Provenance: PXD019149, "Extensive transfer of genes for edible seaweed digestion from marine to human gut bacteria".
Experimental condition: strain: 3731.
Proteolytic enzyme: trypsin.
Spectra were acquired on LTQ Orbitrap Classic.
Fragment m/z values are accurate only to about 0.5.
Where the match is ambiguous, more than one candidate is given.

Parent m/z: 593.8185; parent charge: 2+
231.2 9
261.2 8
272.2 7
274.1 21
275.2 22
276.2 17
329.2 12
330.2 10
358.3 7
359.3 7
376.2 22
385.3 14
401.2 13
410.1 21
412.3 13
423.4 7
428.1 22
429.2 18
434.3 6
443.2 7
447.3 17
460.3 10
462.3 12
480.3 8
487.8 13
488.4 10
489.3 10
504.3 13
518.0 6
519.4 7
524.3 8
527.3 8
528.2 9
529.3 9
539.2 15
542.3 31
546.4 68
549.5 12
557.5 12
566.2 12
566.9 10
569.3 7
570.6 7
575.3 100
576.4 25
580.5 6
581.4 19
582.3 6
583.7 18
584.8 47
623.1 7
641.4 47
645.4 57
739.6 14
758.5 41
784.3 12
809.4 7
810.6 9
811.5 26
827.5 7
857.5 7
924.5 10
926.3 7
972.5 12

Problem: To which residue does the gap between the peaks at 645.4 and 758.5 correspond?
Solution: Subtraction gives 113.1, which matches the residue mass of leucine or isoleucine (L/I) (113.1).

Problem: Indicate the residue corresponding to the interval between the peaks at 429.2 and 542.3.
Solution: The residue mass of leucine or isoleucine (L/I) is 113.1, which matches the gap of 113.1.

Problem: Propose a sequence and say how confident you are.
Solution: {"VDDVIVGLDNK": "99%"}

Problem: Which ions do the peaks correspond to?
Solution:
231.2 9 unassigned
261.2 8 y2
272.2 7 unassigned
274.1 21 unassigned
275.2 22 unassigned
276.2 17 unassigned
329.2 12 unassigned
330.2 10 unassigned
358.3 7 y3-H2O
359.3 7 y3-NH3
376.2 22 y3
385.3 14 unassigned
401.2 13 a4
410.1 21 unassigned
412.3 13 unassigned
423.4 7 unassigned
428.1 22 unassigned
429.2 18 b4
434.3 6 unassigned
443.2 7 unassigned
447.3 17 unassigned
460.3 10 unassigned
462.3 12 unassigned
480.3 8 unassigned
487.8 13 unassigned
488.4 10 unassigned
489.3 10 y4
504.3 13 unassigned
518.0 6 unassigned
519.4 7 unassigned
524.3 8 b5-H2O
527.3 8 unassigned
528.2 9 unassigned
529.3 9 y5-NH3
539.2 15 unassigned
542.3 31 b5
546.4 68 y5
549.5 12 unassigned
557.5 12 unassigned
566.2 12 unassigned
566.9 10 unassigned
569.3 7 unassigned
570.6 7 unassigned
575.3 100 unassigned
576.4 25 unassigned
580.5 6 unassigned
581.4 19 unassigned
582.3 6 unassigned
583.7 18 unassigned
584.8 47 parent-H2O^2+
623.1 7 unassigned
641.4 47 b6
645.4 57 y6
739.6 14 unassigned
758.5 41 y7
784.3 12 unassigned
809.4 7 unassigned
810.6 9 unassigned
811.5 26 b8
827.5 7 unassigned
857.5 7 y8
924.5 10 unassigned
926.3 7 unassigned
972.5 12 y9